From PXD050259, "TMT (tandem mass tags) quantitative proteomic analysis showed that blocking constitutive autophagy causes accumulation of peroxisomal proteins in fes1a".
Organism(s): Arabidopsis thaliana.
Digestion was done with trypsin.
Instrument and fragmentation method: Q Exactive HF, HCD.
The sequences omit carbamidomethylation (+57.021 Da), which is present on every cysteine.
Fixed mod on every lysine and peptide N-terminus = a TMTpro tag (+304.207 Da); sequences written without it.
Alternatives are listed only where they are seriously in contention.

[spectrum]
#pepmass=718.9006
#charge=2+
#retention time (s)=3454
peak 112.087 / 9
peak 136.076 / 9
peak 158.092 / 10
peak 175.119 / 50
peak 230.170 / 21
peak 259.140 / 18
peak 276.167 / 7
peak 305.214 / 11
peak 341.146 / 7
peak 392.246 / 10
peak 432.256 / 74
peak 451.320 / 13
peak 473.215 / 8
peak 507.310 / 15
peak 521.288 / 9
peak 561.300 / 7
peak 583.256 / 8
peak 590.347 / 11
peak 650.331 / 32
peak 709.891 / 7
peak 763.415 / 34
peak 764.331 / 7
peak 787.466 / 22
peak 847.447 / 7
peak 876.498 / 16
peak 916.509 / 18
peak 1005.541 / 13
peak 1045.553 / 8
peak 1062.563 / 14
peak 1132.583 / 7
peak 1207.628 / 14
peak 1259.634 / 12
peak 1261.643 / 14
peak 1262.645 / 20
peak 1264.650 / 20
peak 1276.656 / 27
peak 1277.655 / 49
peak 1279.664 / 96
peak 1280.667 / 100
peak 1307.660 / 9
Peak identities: 175.119 y1, 276.167 y2, 432.256 y4, 561.300 y5, 787.466 y7, 916.509 y8, 1045.553 y9, 392.246 b1, 521.288 b2, 650.331 b3, 763.415 b4, 876.498 b5, 1005.541 b6, 1062.563 b7, 158.092 y1-NH3, 259.140 y2-NH3, 709.891 p-H2O++, 112.087 imm(R-NH3), 305.214 cleaved tag
Top candidate: SEEILEGVTR
Est. probability: 99%
Modifications: only the fixed ones
Formula: C55[13C]7H106N14[15N]2O22
Calculated monoisotopic mass: 1435.7843 Da
Explained intensity: 44%
Bonds covered: 9 of 9
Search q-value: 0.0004